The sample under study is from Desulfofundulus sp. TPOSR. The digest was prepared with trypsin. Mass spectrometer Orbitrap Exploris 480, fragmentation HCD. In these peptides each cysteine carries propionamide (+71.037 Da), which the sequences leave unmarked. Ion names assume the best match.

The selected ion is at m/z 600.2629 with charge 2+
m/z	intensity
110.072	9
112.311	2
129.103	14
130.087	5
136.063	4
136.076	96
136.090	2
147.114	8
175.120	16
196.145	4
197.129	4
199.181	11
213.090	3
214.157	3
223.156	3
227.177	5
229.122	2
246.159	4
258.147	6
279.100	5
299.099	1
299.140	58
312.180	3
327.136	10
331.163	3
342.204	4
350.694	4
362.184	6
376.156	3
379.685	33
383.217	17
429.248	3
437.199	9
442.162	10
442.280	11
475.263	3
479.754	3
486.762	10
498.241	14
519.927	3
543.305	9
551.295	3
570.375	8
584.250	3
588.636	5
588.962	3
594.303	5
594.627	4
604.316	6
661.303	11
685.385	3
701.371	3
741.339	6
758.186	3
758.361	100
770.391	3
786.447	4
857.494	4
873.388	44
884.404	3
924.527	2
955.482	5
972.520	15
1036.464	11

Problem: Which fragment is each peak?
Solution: y1 (175.120) | y2 (312.180) | y3 (383.217) | y4 (498.241) | y5 (661.303) | y5++ (331.163) | y6 (758.361) | y6++ (379.685) | y7 (873.388) | y7++ (437.199) | y8 (1036.464) | b2 (327.136) | b3 (442.162) | y6-NH3 (741.339) | a2 (299.140) | internal DP (213.090) | internal YD (279.100) | internal PYDAH (584.250) | immonium H (110.072) | immonium Y (136.076)

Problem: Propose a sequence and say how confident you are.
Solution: YYDPYDAHR
Match confidence: 99%

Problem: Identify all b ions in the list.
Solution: b2 and b3.